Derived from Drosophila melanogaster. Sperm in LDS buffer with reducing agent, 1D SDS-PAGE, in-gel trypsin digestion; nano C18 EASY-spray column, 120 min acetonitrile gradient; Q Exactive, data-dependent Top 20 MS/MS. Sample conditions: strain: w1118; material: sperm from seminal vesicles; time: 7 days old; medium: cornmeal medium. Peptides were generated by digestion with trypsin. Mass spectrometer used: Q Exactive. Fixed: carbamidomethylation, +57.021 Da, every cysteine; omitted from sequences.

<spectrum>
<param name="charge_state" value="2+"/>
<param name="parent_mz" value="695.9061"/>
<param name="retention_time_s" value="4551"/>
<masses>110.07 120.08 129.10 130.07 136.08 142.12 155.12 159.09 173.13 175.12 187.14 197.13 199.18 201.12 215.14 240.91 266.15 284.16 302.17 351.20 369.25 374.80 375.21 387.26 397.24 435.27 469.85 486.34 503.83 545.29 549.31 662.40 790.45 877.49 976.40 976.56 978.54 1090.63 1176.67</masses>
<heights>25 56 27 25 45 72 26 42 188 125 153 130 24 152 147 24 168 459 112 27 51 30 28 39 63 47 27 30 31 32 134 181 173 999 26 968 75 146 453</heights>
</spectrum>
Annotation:
- imm F, 120.08
- int SI-CO, 173.13
- y1, 175.12
- a2, 187.14
- b2-H2O, 197.13
- int SI, 201.12
- b2, 215.14
- b3-H2O, 284.16
- b3, 302.17
- b4-H2O, 397.24
- y3, 435.27
- y4, 549.31
- y5, 662.40
- y6, 790.45
- y7, 877.49
- y8, 976.56
- y10, 1176.67
Proposed peptide: LTSIVSQINFIR
Estimated confidence: confident
Alternative assignments: none close
Bond coverage: 9 of 11 | Protein's organism: Drosophila melanogaster | Precursor neutral mass: 1389.798 Da | Order not fixed by the main ion series: L1-T2, F10-I11